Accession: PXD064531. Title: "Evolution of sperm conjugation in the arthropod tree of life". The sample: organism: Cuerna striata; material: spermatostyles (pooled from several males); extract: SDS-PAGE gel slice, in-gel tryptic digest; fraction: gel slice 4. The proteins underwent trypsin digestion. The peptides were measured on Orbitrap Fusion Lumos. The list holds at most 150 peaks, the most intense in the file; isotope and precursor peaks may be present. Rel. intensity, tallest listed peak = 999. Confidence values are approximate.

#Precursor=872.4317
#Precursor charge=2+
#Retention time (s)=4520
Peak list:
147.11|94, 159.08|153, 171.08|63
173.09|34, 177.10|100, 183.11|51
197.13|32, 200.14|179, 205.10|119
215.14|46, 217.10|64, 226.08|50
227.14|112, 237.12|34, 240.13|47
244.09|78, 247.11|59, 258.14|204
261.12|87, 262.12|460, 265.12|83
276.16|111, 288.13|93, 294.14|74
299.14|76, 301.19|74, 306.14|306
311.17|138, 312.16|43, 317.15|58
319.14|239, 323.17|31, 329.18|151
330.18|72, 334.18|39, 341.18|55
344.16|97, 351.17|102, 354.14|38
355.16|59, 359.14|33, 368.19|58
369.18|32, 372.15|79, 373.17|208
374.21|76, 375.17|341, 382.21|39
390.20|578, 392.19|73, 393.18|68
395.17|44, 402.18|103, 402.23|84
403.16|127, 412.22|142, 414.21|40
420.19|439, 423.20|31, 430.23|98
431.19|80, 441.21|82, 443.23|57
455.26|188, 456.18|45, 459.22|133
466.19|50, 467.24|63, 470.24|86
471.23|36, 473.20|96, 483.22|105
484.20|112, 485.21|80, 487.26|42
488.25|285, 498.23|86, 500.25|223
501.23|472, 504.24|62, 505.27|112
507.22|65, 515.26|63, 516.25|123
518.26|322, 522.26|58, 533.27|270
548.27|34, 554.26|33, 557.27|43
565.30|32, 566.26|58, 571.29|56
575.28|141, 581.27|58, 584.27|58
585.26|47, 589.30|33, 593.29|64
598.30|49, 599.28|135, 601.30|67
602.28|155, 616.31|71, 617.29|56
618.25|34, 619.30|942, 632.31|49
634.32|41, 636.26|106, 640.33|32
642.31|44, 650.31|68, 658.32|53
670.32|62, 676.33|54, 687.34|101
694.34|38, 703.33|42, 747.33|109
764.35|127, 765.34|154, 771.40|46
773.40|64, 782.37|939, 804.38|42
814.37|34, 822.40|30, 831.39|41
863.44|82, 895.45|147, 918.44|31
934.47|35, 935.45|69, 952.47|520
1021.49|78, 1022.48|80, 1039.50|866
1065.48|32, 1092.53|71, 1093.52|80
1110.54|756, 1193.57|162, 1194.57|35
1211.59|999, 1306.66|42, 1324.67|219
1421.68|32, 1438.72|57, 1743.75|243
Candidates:
#1 TGFNLTASGIYTQNEK (confident)
Formula: C76H118N20O27
Calculated monoisotopic mass: 1742.8475 Da
Share of listed intensity explained: 71%
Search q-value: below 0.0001
Protein match: Cytosol aminopeptidase (g.22071, A0A1B6F9Z0)
Location: 418-433
Measured neutral mass: 1742.849 Da
What each peak is:
147.11 y1
159.08 b2
173.09 int TA
177.10 int GF-28
197.13 int LT-18
205.10 int GF
215.14 int LT
226.08 int NE-18
237.12 int YT-28
244.09 int NE
247.11 int YT-18
258.14 y2-18
262.12 int FN
265.12 int YT
276.16 y2
288.13 b3-18
306.14 b3
311.17 int NLT-18
317.15 int TASG
319.14 int GFN
329.18 int NLT
334.18 int GIY
344.16 int TQN
354.14 int QNE-18
372.15 int QNE
373.17 y3-17
375.17 int YTQ-18
390.20 y3
392.19 a4
393.18 int YTQ
402.18 b4-18
403.16 b4-17
420.19 b4
473.20 int TQNE
500.25 y4-18
501.23 y4-17
505.27 a5
507.22 int YTQN
515.26 b5-18
516.25 b5-17
518.26 y4
533.27 b5
601.30 y5-18
602.28 y5-17
616.31 b6-18
617.29 b6-17
619.30 y5
634.32 b6
687.34 b7-18
764.35 y6-18
765.34 y6-17
782.37 y6
831.39 b9-18
895.45 y7
934.47 y8-18
935.45 y8-17
952.47 y8
1021.49 y9-18
1022.48 y9-17
1039.50 y9
1092.53 y10-18
1093.52 y10-17
1110.54 y10
1193.57 y11-18
1194.57 y11-18 M+1
1211.59 y11
1306.66 y12-18
1324.67 y12
1421.68 y13-17
1438.72 y13